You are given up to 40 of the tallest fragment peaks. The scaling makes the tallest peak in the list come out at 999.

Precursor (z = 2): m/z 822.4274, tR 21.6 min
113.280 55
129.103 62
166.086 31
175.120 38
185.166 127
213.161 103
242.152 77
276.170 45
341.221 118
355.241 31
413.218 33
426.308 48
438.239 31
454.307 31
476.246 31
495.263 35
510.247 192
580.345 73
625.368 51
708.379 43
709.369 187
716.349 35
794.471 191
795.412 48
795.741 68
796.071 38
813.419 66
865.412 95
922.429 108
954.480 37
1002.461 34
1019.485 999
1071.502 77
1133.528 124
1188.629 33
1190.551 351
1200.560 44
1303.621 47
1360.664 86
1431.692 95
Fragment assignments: 175.120 -> y1, 185.166 -> a2, 213.161 -> b2, 242.152 -> int IAG, 276.170 -> y2, 341.221 -> b4, 426.308 -> a5, 454.307 -> b5, 476.246 -> y4, 510.247 -> y9++, 625.368 -> b7, 716.349 -> y14++, 813.419 -> prec-H2O++, 865.412 -> y7, 922.429 -> y8, 1002.461 -> y9-NH3, 1019.485 -> y9, 1133.528 -> y10, 1190.551 -> y11, 1303.621 -> y12, 1360.664 -> y13, 1431.692 -> y14
Peptide matches: {"VIAGLGNPGPEYAETR": 0.99}
Modifications: none
Precursor mass error: +5.3 ppm
Backbone bonds with an ion: 11 of 15
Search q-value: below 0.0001
Protein: Peptidyl-tRNA hydrolase (pth, A0A8S0Y1S6)
Protein positions: 3-18
Residues the ladder does not order: V1-I2, P10-Y12, A13-E14

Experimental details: Source organism: Acididesulfobacillus acetoxydans. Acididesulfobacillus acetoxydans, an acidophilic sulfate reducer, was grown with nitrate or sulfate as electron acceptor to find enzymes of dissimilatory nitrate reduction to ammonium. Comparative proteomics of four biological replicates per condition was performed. Cells sonicated, proteins reduced, alkylated, captured by protein aggregation capture, trypsin digested, C8 cleanup; nanoLC EASY-nLC1000 C18 50 min gradient, Orbitrap Exploris 480 DDA, MaxQuant LFQ. Digestion protease: trypsin. The instrument in this experiment was Orbitrap Exploris 480; ions were fragmented by HCD.